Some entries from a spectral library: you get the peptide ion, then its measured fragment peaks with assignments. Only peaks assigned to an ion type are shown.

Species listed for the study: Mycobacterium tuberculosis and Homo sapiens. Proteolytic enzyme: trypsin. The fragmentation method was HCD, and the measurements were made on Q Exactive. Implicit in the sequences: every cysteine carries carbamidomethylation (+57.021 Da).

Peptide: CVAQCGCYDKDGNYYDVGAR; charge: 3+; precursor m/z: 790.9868
133.043	21	a1
136.075	11	immonium Y
158.092	3	y1-NH3
175.118	9	y1
200.102	7	int(AQ)
218.058	6	int(CG)
232.110	100	a2
260.105	29	b2
286.150	3	y3-NH3
303.176	10	y3
331.142	13	b3
346.116	3	int(QCG)
360.131	3	int(AQC)
378.088	8	int(CGC)
402.244	37	y4
517.271	10	y5
629.296	3	y11++
680.333	11	y6
843.395	7	y7
876.866	4	y15++
956.880	8	y16++
957.384	10	y16++ isotope
1012.401	6	y17-NH3++
1014.460	15	y9
1056.429	9	y18++
1056.928	13	y18++ isotope
1129.486	12	y10
1257.581	5	y11
1372.607	4	y12
Conf.: 99%

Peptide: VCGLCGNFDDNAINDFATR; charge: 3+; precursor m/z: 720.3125
120.081	58	immonium F
133.043	18	immonium C(cam)
143.117	14	int(GL-CO)
171.112	26	int(GL)
175.118	31	y1
230.077	13	int(DN)
260.105	21	b2
317.127	29	b3
331.142	21	int(CGL)
347.203	17	y3
377.144	14	int(NFD)
402.216	16	a4
430.211	13	b4
494.270	56	y4
609.298	28	y5
706.314	13	y6-NH3
723.340	100	y6
836.424	49	y7
907.457	13	y8
Conf.: 99%

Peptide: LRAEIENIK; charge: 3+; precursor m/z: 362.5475
102.055	23	immonium E
129.102	52	y1-H2O
130.086	29	y1-NH3
147.112	40	y1
253.165	42	b2-NH3
260.196	18	y2
270.192	26	b2
313.234	10	a3
341.228	14	b3
374.240	9	y3
442.276	53	a4
470.271	79	b4
485.270	23	y4-H2O
503.278	17	y4
555.359	100	a5
583.353	9	b5
Conf.: 99%